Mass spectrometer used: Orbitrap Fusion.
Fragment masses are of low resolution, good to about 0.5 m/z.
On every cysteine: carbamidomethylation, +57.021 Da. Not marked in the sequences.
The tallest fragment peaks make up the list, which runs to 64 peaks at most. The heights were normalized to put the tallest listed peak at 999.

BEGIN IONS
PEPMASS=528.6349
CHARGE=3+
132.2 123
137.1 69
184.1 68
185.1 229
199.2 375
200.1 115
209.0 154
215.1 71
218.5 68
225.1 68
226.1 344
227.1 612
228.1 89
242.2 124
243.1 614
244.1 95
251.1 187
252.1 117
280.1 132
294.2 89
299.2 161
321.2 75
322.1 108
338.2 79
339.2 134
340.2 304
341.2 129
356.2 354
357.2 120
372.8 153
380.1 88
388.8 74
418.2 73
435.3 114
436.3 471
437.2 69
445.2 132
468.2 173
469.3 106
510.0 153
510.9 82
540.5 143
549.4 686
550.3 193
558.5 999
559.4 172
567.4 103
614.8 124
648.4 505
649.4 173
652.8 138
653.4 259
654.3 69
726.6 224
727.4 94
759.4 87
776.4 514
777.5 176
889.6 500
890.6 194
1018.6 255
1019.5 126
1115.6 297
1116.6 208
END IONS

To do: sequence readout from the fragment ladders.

The precursor ion at m/z 528.6349 carries charge 3+, so its neutral mass is 1582.883 Da.

In the y series, reading runs from the C-terminus and begins at water plus a proton (19.018):
y? 185.1: +166.1 = a stretch that the mass alone does not identify
y? 299.2: +114.1 = N
y? 436.3: +137.1 = H
y? 549.4: +113.1 = L/I
y? 648.4: +99.0 = V
y? 776.4: +128.0 = K/Q
y? 889.6: +113.2 = L/I
y? 1018.6: +129.0 = E
y? 1115.6: +97.0 = P
Delta (MH+ - last y): 468.3 = a stretch that the mass alone does not identify

Beginning at a proton (1.007), read the b ions from the N-terminus:
b2 243.1: +242.1 = maybe E + L/I, or K/Q + N; order not shown
b3 356.2: +113.1 = L/I

Across the two ladders, b 356.2 to the complement of y 1115.6: 113.1 = L/I

What the steps support is <242.1>LLPEL(K/Q)VLHN<166.1>; they leave the rest open. L = Leu or Ile.

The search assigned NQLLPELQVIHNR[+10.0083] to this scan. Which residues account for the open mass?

NQ weighs 242.102, for the gap of 242.1.
R[+10.0083] weighs 166.109, for the gap of 166.1.
Calculated mass 1582.882 Da; observed 1582.883 Da.

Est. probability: 99%
Peaks accounted for:
558.5  y9 2+
549.4  y4
243.1  b2
776.4  y6
648.4  y5
889.6  y7
436.3  y3
356.2  b3
226.1  b2-NH3
340.2  y8 3+
1115.6  y9
1018.6  y8
185.1  y1
1116.6  y9 M+1
890.6  y7 M+1
550.3  y4 M+1
777.5  y6 M+1
649.4  y5 M+1
299.2  y2
510.0  y8 2+
372.8  y9 3+
339.2  b3-NH3 or b6-H2O 2+
445.2  y7 2+
1019.5  y8 M+1
614.8  y10 2+
357.2  b3 M+1
759.4  y6-NH3
338.2  b3-H2O
388.8  y6 2+
418.2  y3-H2O
215.1  a2
437.2  y3 M+1
218.5  y3 2+
225.1  b2-H2O